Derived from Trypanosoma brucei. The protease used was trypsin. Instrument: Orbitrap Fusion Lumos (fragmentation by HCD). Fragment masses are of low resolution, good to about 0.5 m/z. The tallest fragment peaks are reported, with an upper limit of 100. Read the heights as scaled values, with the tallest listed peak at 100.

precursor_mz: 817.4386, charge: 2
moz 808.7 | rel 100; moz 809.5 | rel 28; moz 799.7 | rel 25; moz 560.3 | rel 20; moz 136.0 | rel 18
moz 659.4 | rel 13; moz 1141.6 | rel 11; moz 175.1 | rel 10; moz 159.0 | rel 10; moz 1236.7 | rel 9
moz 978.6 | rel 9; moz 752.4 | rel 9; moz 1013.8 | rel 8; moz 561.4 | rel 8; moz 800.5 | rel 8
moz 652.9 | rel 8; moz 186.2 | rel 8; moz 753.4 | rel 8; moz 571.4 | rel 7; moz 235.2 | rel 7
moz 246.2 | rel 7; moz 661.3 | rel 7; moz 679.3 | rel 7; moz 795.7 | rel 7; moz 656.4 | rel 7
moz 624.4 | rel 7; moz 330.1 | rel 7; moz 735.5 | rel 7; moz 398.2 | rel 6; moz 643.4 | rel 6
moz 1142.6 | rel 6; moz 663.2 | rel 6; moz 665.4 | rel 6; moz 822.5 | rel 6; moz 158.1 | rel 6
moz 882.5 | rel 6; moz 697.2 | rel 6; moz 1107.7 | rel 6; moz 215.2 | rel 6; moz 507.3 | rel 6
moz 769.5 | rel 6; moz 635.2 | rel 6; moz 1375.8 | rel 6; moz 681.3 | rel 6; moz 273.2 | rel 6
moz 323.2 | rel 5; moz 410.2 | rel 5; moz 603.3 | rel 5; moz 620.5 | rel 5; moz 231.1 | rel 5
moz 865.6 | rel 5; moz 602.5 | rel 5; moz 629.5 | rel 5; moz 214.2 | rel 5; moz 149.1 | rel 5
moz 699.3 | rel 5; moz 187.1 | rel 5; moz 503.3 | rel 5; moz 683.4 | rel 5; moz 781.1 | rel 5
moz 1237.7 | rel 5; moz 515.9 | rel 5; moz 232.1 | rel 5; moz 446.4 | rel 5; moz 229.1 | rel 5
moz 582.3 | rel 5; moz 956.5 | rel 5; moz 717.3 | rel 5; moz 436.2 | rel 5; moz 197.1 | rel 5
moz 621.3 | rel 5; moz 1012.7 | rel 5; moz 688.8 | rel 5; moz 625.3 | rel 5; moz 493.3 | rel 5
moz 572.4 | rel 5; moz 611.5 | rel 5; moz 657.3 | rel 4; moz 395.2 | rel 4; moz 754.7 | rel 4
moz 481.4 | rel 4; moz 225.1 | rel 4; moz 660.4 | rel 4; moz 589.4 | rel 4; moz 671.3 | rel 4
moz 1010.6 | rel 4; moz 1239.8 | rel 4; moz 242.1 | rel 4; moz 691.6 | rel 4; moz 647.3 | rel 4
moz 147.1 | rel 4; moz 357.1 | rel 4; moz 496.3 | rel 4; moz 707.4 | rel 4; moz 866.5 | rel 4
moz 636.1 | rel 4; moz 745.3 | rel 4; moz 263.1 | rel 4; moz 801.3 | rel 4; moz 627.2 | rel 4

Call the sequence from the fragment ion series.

The 2+ precursor at m/z 817.4386 corresponds to a neutral mass of 1632.863 Da.

Beginning at water plus a proton (19.018), read the y ions from the C-terminus:
y1 175.1: +156.1 = R
y3 395.2: +220.1 = possibly G + Y
y4 496.3: +101.1 = T
y5 624.4: +128.1 = K/Q
y6 752.4: +128.0 = K/Q
y8 978.6: +226.2 = possibly E + P, or L/I + L/I
y9 1107.7: +129.1 = E
y10 1236.7: +129.0 = E
From the last y ion to the whole peptide (MH+): 397.2 = an unresolved gap

In the b series, reading runs from the N-terminus and begins at a proton (1.007):
b2 242.1: +241.1 = possibly K/Q + L/I
b ion 656.4: +414.3 = an unresolved gap
b ion 769.5: +113.1 = L/I
b ion 882.5: +113.0 = L/I
b ion 1010.6: +128.1 = K/Q
b ion 1239.8: +229.2 = possibly D + N, or K/Q + T
MH+ minus water minus the last b ion: 376.1 = an unresolved gap

From b 242.1, y 1236.7 and the neutral mass: 156.1 = R

Reading, N- to C-terminus: [241.1]REELL(K/Q)(K/Q)T[220.1]R (unresolved stretches are given as masses). Any L could be I.

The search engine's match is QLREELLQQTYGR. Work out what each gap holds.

QL weighs 241.143, for the gap of 241.1.
YG weighs 220.085, for the gap of 220.1.
The whole peptide comes to 1632.858 Da, against 1632.863 measured.

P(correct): 0.99
Peak assignments: 136.0: imm Y; 175.1: y(1); 215.2: y(2)-NH3; 242.1: b(2); 395.2: y(3); 496.3: y(4); 624.4: y(5); 656.4: b(5); 735.5: y(6)-NH3; 752.4: y(6); 769.5: b(6); 808.7: prec-H2O++; 882.5: b(7); 978.6: y(8); 1010.6: b(8); 1107.7: y(9); 1236.7: y(10); 1237.7: y(10) isotope; 1239.8: b(10); 1375.8: y(11)-NH3